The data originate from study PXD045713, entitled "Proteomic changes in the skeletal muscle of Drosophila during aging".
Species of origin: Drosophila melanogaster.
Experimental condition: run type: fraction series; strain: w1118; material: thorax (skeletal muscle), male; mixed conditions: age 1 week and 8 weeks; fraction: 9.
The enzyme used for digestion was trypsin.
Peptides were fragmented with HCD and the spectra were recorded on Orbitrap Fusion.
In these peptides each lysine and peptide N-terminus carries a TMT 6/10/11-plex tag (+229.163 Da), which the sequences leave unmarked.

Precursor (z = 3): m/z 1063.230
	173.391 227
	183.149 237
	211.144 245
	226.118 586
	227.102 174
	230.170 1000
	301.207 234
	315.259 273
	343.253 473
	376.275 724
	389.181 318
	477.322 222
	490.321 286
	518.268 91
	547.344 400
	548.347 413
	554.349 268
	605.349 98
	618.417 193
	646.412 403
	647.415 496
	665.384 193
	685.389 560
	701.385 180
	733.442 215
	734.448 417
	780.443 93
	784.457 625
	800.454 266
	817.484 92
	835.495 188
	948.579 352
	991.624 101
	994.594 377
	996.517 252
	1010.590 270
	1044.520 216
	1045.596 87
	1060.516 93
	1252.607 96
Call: APGVM[Oxidation]VPIPQYPLYSATISEYGMTK
Conf.: leaning, 75%
Other contenders: APGVMVPIPQYPLYSATISEYGM[Oxidation]TK [doubtful, 10%]
The fragments leave the site open.
Species: Drosophila melanogaster
Ions assigned, assuming the first: {"whole tag": 230.170, "y1": 376.275, "internal PQY": 389.181, "b8": 1010.590, "b4": 554.349, "b6": 800.454, "b1": 301.207, "y2": 477.322, "y7": 1044.520, "y4": 665.384, "b5": 701.385}